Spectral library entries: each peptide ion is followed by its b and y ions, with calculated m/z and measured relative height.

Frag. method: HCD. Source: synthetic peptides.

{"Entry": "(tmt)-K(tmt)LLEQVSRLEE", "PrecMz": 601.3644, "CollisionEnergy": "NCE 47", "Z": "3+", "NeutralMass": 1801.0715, "mz": [148.060, 277.103, 294.218, 350.760, 390.187, 407.302, 471.823, 535.852, 546.288, 585.387, 587.428, 628.903, 633.320, 700.512, 732.389, 813.596, 860.447, 942.639, 989.490, 1070.697, 1102.574, 1215.658], "intensity": [200, 30, 940, 820, 30, 580, 1000, 960, 70, 170, 200, 140, 150, 70, 130, 40, 230, 80, 100, 30, 100, 100], "ann": ["y1", "y2", "b1^2+", "b2^2+", "y3", "b3^2+", "b4^2+", "b5^2+", "y4", "b6^2+", "b1", "b7^2+", "y5", "b2", "y6", "b3", "y7", "b4", "y8", "b5", "y9", "y10"]}

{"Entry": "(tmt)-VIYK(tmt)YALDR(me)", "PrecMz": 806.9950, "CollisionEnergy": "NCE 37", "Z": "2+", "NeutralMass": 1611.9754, "mz": [189.135, 304.162, 329.239, 417.246, 442.323, 481.826, 488.283, 563.357, 586.337, 598.876, 605.386, 642.879, 651.346, 655.418, 712.931, 962.644, 1008.604, 1125.707, 1171.667, 1196.744, 1284.751, 1309.828, 1424.855], "intensity": [1000, 40, 430, 30, 230, 60, 70, 70, 40, 160, 100, 120, 80, 90, 510, 100, 70, 50, 150, 70, 220, 40, 300], "ann": ["y1", "y2", "b1", "y3", "b2", "b4^2+", "y4", "b5^2+", "y7^2+", "b6^2+", "b3", "y8^2+", "y5", "b7^2+", "b8^2+", "b4", "y6", "b5", "y7", "b6", "y8", "b7", "b8"]}

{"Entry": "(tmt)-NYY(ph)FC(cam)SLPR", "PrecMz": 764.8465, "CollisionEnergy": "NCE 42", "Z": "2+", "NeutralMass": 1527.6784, "mz": [175.119, 272.172, 344.213, 385.256, 472.288, 507.276, 632.318, 750.306, 779.387, 897.375, 1022.417, 1144.437], "intensity": [790, 1000, 780, 240, 200, 720, 150, 600, 140, 230, 70, 70], "ann": ["y1", "y2", "b1", "y3", "y4", "b2", "y5", "b3", "y6", "b4", "y7", "b6"]}

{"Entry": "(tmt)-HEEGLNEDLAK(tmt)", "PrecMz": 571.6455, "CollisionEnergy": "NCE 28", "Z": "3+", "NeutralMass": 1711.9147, "mz": [280.702, 313.161, 341.672, 367.229, 376.276, 398.214, 447.313, 455.235, 496.272, 519.756, 560.397, 577.270, 625.314, 633.812, 669.330, 675.424, 682.336, 795.420, 804.466, 909.463, 918.509, 1038.505, 1153.532], "intensity": [20, 20, 120, 30, 450, 90, 890, 320, 40, 270, 280, 1000, 110, 100, 20, 300, 140, 220, 80, 50, 30, 20, 70], "ann": ["y3^2+", "b3^2+", "b4^2+", "b1", "y1", "b5^2+", "y2", "b6^2+", "b2", "b7^2+", "y3", "b8^2+", "b3", "b9^2+", "b10^2+", "y4", "b4", "b5", "y5", "b6", "y6", "b7", "b8"]}

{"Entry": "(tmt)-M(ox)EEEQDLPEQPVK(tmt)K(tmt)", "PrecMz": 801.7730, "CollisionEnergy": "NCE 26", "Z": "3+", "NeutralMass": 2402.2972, "mz": [367.270, 376.276, 377.206, 465.331, 506.248, 529.360, 635.291, 642.408, 698.950, 733.534, 756.464, 764.333, 820.493, 832.602, 885.014, 892.392, 929.655, 949.535, 1007.419, 1014.522, 1057.713, 1120.503, 1186.756, 1346.598, 1474.657], "intensity": [20, 90, 50, 390, 60, 390, 70, 800, 1000, 90, 70, 80, 70, 30, 90, 20, 480, 70, 500, 140, 30, 380, 30, 80, 70], "ann": ["y2^2+", "y1", "b1", "y4^2+", "b2", "y5^2+", "b3", "y7^2+", "y8^2+", "y2", "y9^2+", "b4", "y10^2+", "y3", "y11^2+", "b5", "y4", "y12^2+", "b6", "b13^2+", "y5", "b7", "y6", "b9", "b10"]}

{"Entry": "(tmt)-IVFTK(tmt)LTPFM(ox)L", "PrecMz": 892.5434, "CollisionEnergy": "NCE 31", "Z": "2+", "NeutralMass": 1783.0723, "mz": [279.137, 343.254, 426.206, 442.323, 523.258, 524.352, 580.894, 589.391, 624.306, 631.418, 679.944, 690.439, 753.478, 826.996, 1047.697, 1160.781, 1195.696, 1261.828, 1342.764, 1441.833], "intensity": [280, 850, 70, 480, 480, 190, 290, 200, 100, 1000, 20, 90, 220, 60, 80, 100, 20, 210, 30, 20], "ann": ["y2", "b1", "y3", "b2", "y4", "b5^2+", "b6^2+", "b3", "y5", "b7^2+", "b8^2+", "b4", "b9^2+", "b10^2+", "b5", "b6", "y8", "b7", "y9", "y10"]}

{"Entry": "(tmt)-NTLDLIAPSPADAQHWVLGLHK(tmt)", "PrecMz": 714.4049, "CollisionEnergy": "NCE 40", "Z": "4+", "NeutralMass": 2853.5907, "mz": [257.171, 342.224, 344.213, 376.276, 398.766, 445.261, 513.335, 541.340, 558.345, 567.653, 609.869, 626.419, 673.372, 683.440, 709.417, 766.930, 786.456, 796.524, 802.449, 850.975, 894.491, 895.593, 899.540, 943.018, 970.577, 1081.672, 1218.731], "intensity": [70, 20, 40, 290, 20, 110, 240, 30, 60, 50, 50, 60, 1000, 210, 30, 20, 690, 180, 20, 90, 20, 160, 170, 50, 80, 120, 50], "ann": ["y2^2+", "y4^2+", "b1", "y1", "y5^2+", "b2", "y2", "y7^2+", "b3", "y13^3+", "y8^2+", "y3", "b4", "y4", "y10^2+", "y11^2+", "b5", "y5", "y12^2+", "y13^2+", "y14^2+", "y6", "b6", "y15^2+", "b7", "y7", "y8"]}